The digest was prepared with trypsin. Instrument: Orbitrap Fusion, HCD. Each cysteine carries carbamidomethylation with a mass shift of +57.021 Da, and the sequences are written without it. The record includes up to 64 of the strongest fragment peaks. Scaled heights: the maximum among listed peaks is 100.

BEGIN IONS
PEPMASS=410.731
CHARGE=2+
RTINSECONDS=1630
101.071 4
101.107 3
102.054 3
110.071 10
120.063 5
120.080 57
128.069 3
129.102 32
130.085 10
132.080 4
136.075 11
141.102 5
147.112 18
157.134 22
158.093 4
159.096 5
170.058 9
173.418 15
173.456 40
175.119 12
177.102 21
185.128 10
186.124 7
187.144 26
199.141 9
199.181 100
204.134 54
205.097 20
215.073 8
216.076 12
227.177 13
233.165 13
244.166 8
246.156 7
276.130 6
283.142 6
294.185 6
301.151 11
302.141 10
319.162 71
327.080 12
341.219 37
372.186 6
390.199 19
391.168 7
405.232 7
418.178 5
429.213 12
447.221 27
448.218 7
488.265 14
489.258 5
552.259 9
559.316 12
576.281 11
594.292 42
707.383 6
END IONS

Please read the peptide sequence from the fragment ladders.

Precursor record: m/z 410.731 | charge 2+ | neutral mass 819.447 Da.

y ions read from the C-terminal end; the starting point is water plus a proton (19.018):
y1 147.112: +128.094 = K
y2 204.134: +57.022 = G
y3 319.162: +115.028 = perhaps D
y4 390.199: +71.037 = A
y5 447.221: +57.022 = G
y6 594.292: +147.071 = F
y7 707.383: +113.091 = L/I
Remainder from the last y ion to MH+: 113.07 = L/I

Result: LLFGA<115.028>GK, incomplete where a mass is shown. L = Leu or Ile.

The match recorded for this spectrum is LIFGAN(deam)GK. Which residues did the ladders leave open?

115.028 = N(deam) (calculated 115.027)
Whole peptide: calculated 819.449 Da, measured 819.447.

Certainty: 99%
Peak labels: 101.107 (imm(K)); 120.080 (imm(F)); 129.102 (y1-H2O); 130.085 (y1-NH3); 147.112 (y1); 177.102 (int. FG-CO); 186.124 (y2-H2O); 199.181 (a2); 204.134 (y2); 205.097 (int. FG); 227.177 (b2); 301.151 (y3-H2O); 319.162 (y3); 372.186 (y4-H2O); 390.199 (y4); 447.221 (y5); 594.292 (y6); 707.383 (y7)